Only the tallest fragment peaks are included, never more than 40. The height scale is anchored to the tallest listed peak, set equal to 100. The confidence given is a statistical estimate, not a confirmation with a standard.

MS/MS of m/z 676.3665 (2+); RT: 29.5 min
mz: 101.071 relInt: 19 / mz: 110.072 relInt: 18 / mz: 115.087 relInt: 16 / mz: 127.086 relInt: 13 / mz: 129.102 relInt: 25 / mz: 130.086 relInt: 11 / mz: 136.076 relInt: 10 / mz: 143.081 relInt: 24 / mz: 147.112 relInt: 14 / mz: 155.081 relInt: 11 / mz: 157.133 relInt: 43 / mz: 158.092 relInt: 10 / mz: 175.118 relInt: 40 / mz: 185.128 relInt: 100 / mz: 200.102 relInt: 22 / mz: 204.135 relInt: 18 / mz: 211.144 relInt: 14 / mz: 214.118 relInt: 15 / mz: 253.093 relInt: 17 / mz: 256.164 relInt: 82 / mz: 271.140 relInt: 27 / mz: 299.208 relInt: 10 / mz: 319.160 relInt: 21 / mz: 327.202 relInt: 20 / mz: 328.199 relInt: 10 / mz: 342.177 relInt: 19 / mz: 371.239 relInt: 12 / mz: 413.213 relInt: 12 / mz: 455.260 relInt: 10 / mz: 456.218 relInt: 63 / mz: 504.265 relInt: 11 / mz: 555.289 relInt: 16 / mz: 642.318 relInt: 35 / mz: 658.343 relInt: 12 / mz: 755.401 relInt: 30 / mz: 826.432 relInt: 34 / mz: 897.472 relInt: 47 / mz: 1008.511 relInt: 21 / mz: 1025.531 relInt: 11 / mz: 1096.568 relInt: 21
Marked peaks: {"101.071": "immonium Q", "110.072": "immonium H", "115.087": "int(AA-28)", "129.102": "y1-18", "130.086": "y1-17", "143.081": "int(AA)", "147.112": "y1", "157.133": "a2", "185.128": "b2", "200.102": "int(AQ)", "204.135": "y2", "214.118": "int(AAA)", "253.093": "int(HD)", "256.164": "b3", "271.140": "int(AAQ)", "299.208": "a4", "319.160": "y3", "327.202": "b4", "342.177": "int(AAAQ)", "455.260": "b5", "456.218": "y4", "504.265": "y10-18^2", "555.289": "y5", "642.318": "y6", "755.401": "y7", "826.432": "y8", "897.472": "y9", "1008.511": "y10-17", "1025.531": "y10", "1096.568": "y11"}
Proposed sequence: LAAAQAALSVHDGK - 99%
Modifications: none; Monoisotopic mass: 1350.7256 Da; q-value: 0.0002; From protein: Pyruvate, phosphate dikinase (ppdK, A0A0K2GF53); Measured neutral mass: 1350.718 Da; Order not fixed by the main ion series: L1-A2

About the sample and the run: Species sampled: Nitrospira moscoviensis. Sample conditions: run type: fraction series; strain: M-1; genome: NZ_CP011801.1; material: cells; medium: NOB mineral salts medium with nitrite; setting: membrane bioreactor, steady state; extract: soluble protein fraction, high pH reversed-phase fractionated; fraction: high pH fraction 3. Protease used: trypsin. These spectra were measured on Q Exactive.